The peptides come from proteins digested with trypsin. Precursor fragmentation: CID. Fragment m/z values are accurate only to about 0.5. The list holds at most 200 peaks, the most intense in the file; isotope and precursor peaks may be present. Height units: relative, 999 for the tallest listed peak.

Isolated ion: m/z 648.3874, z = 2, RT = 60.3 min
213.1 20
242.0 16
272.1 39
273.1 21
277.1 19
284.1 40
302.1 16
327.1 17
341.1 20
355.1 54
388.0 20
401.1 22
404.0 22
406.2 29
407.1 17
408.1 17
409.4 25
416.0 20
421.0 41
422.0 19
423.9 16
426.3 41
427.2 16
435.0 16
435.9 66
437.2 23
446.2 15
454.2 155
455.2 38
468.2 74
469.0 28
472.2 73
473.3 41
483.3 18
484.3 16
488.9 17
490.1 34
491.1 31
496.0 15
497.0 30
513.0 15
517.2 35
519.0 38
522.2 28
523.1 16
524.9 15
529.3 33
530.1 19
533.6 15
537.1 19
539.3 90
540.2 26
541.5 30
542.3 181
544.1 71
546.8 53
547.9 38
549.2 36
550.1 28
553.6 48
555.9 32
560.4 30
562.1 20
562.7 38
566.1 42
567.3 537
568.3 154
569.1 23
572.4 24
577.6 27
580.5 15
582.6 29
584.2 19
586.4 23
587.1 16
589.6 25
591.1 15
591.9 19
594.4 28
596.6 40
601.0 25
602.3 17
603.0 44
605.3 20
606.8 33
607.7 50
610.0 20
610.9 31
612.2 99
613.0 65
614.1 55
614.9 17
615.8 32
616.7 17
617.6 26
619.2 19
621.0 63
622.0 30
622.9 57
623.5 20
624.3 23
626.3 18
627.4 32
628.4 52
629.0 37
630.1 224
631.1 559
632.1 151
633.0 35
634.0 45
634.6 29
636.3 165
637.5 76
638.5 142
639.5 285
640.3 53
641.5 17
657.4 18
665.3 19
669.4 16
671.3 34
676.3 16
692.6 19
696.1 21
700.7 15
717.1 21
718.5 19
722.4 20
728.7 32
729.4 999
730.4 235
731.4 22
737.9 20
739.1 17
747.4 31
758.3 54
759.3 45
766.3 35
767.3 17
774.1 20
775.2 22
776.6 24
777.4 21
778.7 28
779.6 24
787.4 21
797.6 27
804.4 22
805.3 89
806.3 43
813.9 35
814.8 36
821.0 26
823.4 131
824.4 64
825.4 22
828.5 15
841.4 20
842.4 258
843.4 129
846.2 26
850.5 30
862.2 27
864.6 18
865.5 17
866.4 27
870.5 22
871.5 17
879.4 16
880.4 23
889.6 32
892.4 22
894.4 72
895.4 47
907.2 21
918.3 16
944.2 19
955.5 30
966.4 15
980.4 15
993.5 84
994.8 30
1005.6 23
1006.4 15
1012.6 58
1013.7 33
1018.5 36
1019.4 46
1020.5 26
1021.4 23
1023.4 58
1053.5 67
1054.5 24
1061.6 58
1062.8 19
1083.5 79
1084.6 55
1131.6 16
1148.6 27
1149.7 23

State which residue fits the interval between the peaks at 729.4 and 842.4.
A gap of 113.0 fits leucine or isoleucine (L/I), residue mass 113.1.

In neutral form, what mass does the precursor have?
1294.760 Da, found by subtracting 1.00728 from the m/z and multiplying the difference by 2.

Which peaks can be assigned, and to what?
213.1 = b2; 284.1 = b3; 454.2 = b5; 455.2 = b5 iso1; 517.2 = y5; 539.3 = a6; 542.3 = y11^2; 567.3 = b6; 568.3 = b6 iso1; 636.3 = a7; 639.5 = p-H2O^2; 729.4 = y7; 730.4 = y7 iso1; 842.4 = y8; 843.4 = y8 iso1; 955.5 = y9; 1012.6 = y10; 1013.7 = y10 iso1

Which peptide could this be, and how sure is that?
LVAGLIPDAGTIR (confidence 0.99)

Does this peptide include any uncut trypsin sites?
No, none.